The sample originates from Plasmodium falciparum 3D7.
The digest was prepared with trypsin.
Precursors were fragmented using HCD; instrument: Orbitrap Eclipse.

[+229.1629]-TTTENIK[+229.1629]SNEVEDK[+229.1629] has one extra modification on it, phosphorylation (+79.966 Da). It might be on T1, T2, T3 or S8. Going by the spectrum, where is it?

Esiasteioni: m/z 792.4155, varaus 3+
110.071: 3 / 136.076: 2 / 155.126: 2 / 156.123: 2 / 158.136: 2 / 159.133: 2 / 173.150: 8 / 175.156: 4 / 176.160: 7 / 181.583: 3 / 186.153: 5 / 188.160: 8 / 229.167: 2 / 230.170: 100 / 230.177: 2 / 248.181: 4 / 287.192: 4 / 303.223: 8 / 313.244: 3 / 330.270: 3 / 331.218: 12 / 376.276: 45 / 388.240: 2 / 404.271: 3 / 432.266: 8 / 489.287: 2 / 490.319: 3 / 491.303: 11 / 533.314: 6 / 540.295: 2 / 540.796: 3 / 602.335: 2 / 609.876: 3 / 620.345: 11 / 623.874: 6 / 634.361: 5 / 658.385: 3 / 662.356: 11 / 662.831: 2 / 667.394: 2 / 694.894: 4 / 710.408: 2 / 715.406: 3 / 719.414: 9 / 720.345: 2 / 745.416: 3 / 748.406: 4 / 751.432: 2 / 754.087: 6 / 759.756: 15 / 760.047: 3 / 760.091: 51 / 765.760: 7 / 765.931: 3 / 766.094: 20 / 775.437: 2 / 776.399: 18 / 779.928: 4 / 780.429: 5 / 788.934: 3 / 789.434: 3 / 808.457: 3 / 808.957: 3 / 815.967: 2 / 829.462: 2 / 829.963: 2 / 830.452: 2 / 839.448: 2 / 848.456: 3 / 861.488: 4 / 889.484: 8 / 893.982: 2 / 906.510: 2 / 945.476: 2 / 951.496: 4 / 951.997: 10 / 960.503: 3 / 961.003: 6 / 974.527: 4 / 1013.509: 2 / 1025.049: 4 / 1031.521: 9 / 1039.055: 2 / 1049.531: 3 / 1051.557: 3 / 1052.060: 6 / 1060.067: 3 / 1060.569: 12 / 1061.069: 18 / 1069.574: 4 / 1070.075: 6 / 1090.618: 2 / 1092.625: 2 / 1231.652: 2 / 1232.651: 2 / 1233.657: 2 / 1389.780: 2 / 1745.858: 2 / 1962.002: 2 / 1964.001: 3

S8, not T3, is consistent with b4+ at 662.356, b5+ at 776.399 and b6+ at 889.484. Putting the modification on S8 matches b2+ at 432.266, b4+ at 662.356 and b5+ at 776.399; putting it on T2 does not. b1+ at 331.218, b4+ at 662.356 and b5+ at 776.399 will fit S8 but will not fit T1. site: S8 | peptide: [+229.1629]-TTTENIK[+229.1629]S[+79.9663]NEVEDK[+229.1629].

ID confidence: 99%
Assigned peaks: y1+ = 376.276; y2+ = 491.303; y3+ = 620.345; y4+ = 719.414; y5+ = 848.456; b1+ = 331.218; b2+ = 432.266; b3+ = 533.314; b4+ = 662.356; b5+ = 776.399; b6+ = 889.484; b7++ = 623.874; y3-H2O+ = 602.335; y5-H2O+ = 830.452; y6-NH3+ = 945.476; y7-H3PO4+ = 1031.521; y8-H3PO4++ = 694.894; y9-H3PO4++ = 751.432; y10-H3PO4++ = 808.457; b8-H3PO4++ = 658.385; b9-H3PO4++ = 715.406; b10-H3PO4++ = 779.928; b11-H3PO4++ = 829.462; b12-H3PO4++ = 893.982; b13-H3PO4++ = 951.496; a1+ = 303.223; a2+ = 404.271; a4+ = 634.361; a5+ = 748.406; a6+ = 861.488; parent-H3PO4+++ = 759.756; cleaved tag = 230.170; b10-H3PO4++ M+1 = 780.429; y10-H3PO4++ M+1 = 808.957; b11-H3PO4++ M+1 = 829.963